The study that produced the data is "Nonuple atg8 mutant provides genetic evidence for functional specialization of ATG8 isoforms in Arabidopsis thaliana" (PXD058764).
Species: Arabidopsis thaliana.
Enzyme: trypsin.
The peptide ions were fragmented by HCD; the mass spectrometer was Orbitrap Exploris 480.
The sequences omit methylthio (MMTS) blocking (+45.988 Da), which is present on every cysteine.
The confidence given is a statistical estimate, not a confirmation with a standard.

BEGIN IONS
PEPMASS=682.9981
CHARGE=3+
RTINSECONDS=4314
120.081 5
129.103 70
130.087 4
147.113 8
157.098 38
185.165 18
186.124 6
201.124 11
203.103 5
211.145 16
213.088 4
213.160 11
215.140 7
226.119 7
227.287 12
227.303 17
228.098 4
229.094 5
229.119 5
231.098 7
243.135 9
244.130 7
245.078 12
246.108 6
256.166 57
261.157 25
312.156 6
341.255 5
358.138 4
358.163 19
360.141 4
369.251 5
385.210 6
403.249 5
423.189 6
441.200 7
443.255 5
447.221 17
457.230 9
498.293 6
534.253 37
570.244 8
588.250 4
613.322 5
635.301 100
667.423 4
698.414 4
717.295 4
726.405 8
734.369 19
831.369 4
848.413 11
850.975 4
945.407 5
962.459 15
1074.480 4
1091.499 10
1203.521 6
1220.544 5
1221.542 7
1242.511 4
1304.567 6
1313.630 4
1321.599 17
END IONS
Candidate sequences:
1) GVVIEDITEENNVTSGENK - firm
Elemental formula: C84H139N23O36
Bonds covered: 16 of 18
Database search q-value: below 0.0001
Precursor neutral mass: 2045.972 Da
Order taken from the database: G1-V2, G16-E17
Matched peaks: 635.301 is y_6; 129.103 is a_2; 256.166 is b_3; 157.098 is b_2; 534.253 is y_5; 261.157 is y_2; 358.163 is IED internal; 734.369 is y_7; 185.165 is VI-CO internal; 1321.599 is y_12; 447.221 is y_4; 962.459 is y_9; 245.078 is ED internal; 848.413 is y_8; 213.160 is VI internal; 201.124 is VT internal; 1091.499 is y_10; 243.135 is IE internal; 457.230 is VIED internal; 147.113 is y_1; 726.405 is b_7; 231.098 is TE internal; 244.130 is y_2-NH3; 215.140 is IT internal; 1221.542 is y_11 13C; 1203.521 is y_11-NH3; 1304.567 is y_12-NH3; 498.293 is b_5; 246.108 is TSG internal; 203.103 is TE-CO internal; 369.251 is b_4; 341.255 is a_4; 1220.544 is y_11; 613.322 is b_6; 229.094 is NN internal; 229.119 is DI internal; 1074.480 is y_10-NH3; 1313.630 is b_12; 130.087 is y_1-NH3; 358.138 is ENN internal; 360.141 is TEE internal; 228.098 is TSG-H2O internal; 698.414 is a_7; 213.088 is TE-H2O internal